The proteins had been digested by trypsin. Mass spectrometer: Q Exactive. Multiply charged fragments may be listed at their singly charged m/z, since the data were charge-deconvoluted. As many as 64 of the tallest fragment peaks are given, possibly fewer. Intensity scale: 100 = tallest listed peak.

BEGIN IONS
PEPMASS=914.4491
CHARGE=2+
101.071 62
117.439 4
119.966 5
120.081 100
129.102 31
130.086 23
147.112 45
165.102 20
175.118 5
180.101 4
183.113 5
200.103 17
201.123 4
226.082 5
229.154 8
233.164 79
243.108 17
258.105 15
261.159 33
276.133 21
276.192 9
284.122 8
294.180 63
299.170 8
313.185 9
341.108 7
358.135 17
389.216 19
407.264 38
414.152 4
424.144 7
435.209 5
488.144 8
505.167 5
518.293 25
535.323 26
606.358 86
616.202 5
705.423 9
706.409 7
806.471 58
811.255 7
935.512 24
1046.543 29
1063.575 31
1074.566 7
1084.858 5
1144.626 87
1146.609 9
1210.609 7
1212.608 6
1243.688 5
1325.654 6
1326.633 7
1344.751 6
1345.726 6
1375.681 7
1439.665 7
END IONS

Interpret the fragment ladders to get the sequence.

With a charge of 2+, the precursor at m/z 914.4491 amounts to 1826.884 Da as a neutral molecule.

y series, read from the C-terminus, starting from water plus a proton (19.018):
y1 147.112: +128.094 = K
y2 294.180: +147.068 = F
y3 407.264: +113.084 = L/I
y4 535.323: +128.059 = Q
y5 606.358: +71.035 = A
y6 705.423: +99.065 = V
y7 806.471: +101.048 = T
y8 935.512: +129.041 = E
y9 1063.575: +128.063 = Q
y10 1210.609: +147.034 = M(+15.99)
MH+ exceeds the last y ion by 617.28, corresponding to a gap (residues unknown)

Here is the b series, read from the N-terminus and starting from a proton (1.007):
b2 261.159: +260.152 = maybe F + L/I; order not shown
b3 389.216: +128.057 = Q

Across the two ladders, b 389.216 to the complement of y 1210.609: 229.07 = maybe D + N; order not shown

Reading, N- to C-terminus: [gap 260.152]Q[gap 229.07]M(+15.99)QETVAQLFK (unresolved stretches are given as masses). L stands for leucine or isoleucine, which have the same mass.

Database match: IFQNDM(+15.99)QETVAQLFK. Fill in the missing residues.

The gap of 260.152 is IF, calculated 260.152.
The gap of 229.07 is ND, calculated 229.070.
Total: 1826.887 Da calculated, 1826.884 Da from the precursor.

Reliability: very strong
Fragment ions:
120.08  imm F
606.36  y5+
233.16  a2+
294.18  y2+
101.07  imm Q
806.47  y7+
147.11  y1+
407.26  y3+
261.16  b2+
129.10  y1-H2O+
1063.58  y9+
1046.54  y9-NH3+
535.32  y4+
518.29  y4-NH3+
935.51  y8+
130.09  y1-NH3+
276.13  int(FQ)
389.22  b3+
200.10  int(AQ)
358.14  int(QND)
243.11  int(QN)
258.11  int(QE)
705.42  y6+
1146.61  y10-CH4SO+
313.19  int(AQL)
299.17  int(VAQ)
1210.61  y10+
1375.68  y12-CH4SO+
505.17  int(QNDM(+15.99))
183.11  int(TV-H2O)
201.12  int(TV)